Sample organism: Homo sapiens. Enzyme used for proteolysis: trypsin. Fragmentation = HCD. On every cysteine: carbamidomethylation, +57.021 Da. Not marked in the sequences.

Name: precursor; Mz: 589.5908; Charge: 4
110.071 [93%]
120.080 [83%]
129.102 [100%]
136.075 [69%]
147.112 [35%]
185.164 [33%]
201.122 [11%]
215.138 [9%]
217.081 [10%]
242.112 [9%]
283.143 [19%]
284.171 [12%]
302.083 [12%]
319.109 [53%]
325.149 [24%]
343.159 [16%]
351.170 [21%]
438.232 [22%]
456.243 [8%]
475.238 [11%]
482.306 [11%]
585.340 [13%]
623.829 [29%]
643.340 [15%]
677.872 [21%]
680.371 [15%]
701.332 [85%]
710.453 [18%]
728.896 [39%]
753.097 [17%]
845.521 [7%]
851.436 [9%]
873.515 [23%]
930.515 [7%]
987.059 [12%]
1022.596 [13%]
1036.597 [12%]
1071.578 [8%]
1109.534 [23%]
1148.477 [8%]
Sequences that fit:
  VIDRILYKLDDLVRPYVHK (prob. 90%)
Modifications: none; Molecular formula: C110H179N29O28; Theoretical neutral mass: 2354.3474 Da; Error: -5.7 ppm; Intensity explained: 43%; Backbone bonds with an ion: 6 of 18; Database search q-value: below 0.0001; Organism: Homo sapiens; Neutral mass: 2354.334 Da; Order taken from the database: V1-L6, L9-Y16
Fragment ions:
147.112,y(1)
284.171,y(2)
677.872,y(11)^2+
710.453,b(6)
873.515,b(7)
987.059,b(16)^2+
1036.597,b(17)^2+
129.102,y(1)-18
185.164,a(2)
845.521,a(7)
585.340,precursor-17^4+
110.071,Imm-H
136.075,Imm-Y